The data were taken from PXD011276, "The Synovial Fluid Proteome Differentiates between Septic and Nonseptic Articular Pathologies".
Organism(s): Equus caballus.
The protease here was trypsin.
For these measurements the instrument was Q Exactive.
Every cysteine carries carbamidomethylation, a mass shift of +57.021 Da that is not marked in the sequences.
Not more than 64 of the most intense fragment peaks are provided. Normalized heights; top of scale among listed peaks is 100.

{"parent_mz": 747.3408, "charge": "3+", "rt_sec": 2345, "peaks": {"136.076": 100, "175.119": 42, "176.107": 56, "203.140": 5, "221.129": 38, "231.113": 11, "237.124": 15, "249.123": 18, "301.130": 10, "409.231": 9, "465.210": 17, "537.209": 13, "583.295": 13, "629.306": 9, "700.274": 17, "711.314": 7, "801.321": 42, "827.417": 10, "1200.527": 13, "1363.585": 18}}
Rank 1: FTYTNLHYGQTITYSCDR
Conf.: 90%
Mods: only the fixed ones; Elemental formula: C99H142N26O32S; Monoisotopic mass: 2239.0004 Da; Intensity explained: 70%; Cleavages seen: 7 of 17; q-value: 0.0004; Source protein: Sushi, von Willebrand factor type A, EGF and pentraxin domain-containing protein 1 (SVEP1, F6Z058); Residues: 2508-2525; Stretches of unproven order: F1-T2, Y3-H7, G9-I12, S15-D17
Identified fragments: 136.08 is immonium Y, 175.12 is y1, 801.32 is y6, 221.13 is a2, 249.12 is b2, 1363.59 is y11, 700.27 is y5, 1200.53 is y10, 537.21 is y4, 231.11 is b2-H2O, 301.13 is internal HY